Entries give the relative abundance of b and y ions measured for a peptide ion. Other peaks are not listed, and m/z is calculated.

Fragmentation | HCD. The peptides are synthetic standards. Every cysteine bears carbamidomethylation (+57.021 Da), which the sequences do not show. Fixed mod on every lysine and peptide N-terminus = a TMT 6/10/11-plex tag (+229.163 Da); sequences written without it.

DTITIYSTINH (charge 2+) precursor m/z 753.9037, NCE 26
156.077 94 y1
270.120 100 y2
345.197 8 b1
383.204 15 y3
446.245 6 b2
484.251 10 y4
559.329 17 b3
571.283 14 y5
660.377 28 b4
734.347 13 y6
773.461 86 b5
936.524 61 b6
948.479 7 y8
1023.556 37 b7
1061.563 3 y9
1124.604 49 b8
1162.610 6 y10
1237.688 45 b9
1351.731 91 b10

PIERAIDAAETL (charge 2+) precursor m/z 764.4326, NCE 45
132.102 20 y1
233.150 21 y2
327.223 2 b1
440.307 32 b2
455.290 8 b6++
512.803 100 b7++
548.322 15 b8++
569.350 23 b3
583.840 9 b9++
648.361 7 b10++
725.451 7 b4
796.488 7 b5
959.516 4 y9
1024.599 20 b7
1095.636 6 b8

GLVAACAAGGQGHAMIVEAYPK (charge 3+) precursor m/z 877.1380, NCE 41
287.192 11 b1
376.276 63 y1
400.276 21 b2
473.328 100 y2
499.344 24 b3
570.381 28 b4
636.392 10 y3
641.418 23 b5
690.356 19 b13++
707.429 11 y4
725.875 19 b14++
801.449 15 b6
836.472 8 y5
872.486 15 b7
943.523 14 b8
1000.545 8 b9
1057.566 6 b10
1185.625 10 b11
1242.646 8 b12

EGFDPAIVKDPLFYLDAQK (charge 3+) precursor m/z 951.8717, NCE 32
359.213 5 b1
376.276 10 y1
416.234 1 b2
504.334 4 y2
563.303 3 b3
575.371 22 y3
662.379 1 y9++
678.330 58 b4
690.398 8 y4
708.419 13 b9++
765.932 100 b10++
803.482 7 y5
814.458 2 b11++
846.419 5 b6
871.000 9 b12++
898.522 4 y11++
944.535 10 b13++
948.056 4 y12++
959.504 5 b7
966.546 10 y6
1004.598 2 y13++
1026.066 6 b14++
1058.572 3 b8
1082.608 4 b15++
1088.643 47 y15++
1113.614 6 y7
1140.122 16 b16++
1146.156 3 y16++
1175.640 3 b17++
1226.698 2 y8
1239.670 2 b18++
1248.201 4 y18++
1323.751 38 y9
1438.778 4 y10
1530.857 2 b10

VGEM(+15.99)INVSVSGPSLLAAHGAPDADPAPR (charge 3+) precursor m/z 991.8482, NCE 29
175.119 4 y1
272.172 1 y2
329.239 5 b1
440.262 100 y4
515.303 3 b3
552.265 5 y11++
626.326 5 y6
662.338 3 b4
679.844 2 y14++
775.422 4 b5
828.429 4 y17++
838.405 10 y8
856.939 2 y18++
889.465 6 b6
900.455 3 y19++
909.442 5 y9
966.464 21 y10
988.534 9 b7
993.506 3 y21++
1004.540 4 b18++
1033.051 4 b19++
1068.570 8 b20++
1075.566 5 b8
1103.523 14 y11
1174.609 19 b22++
1245.597 9 y13
1261.666 6 b10
1267.642 21 b24++
1318.687 5 b11
1358.681 5 y14
1655.850 3 y17
1799.977 4 b16
1871.015 3 b17

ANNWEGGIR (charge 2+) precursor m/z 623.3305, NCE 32
175.119 72 y1
288.203 3 y2
301.207 27 b1
345.224 3 y3
402.246 100 y4
415.250 15 b2
529.293 35 b3
531.289 9 y5
715.372 34 b4
717.368 15 y6
831.411 13 y7
844.415 82 b5
901.437 17 b6
945.454 35 y8
958.458 64 b7
1071.542 29 b8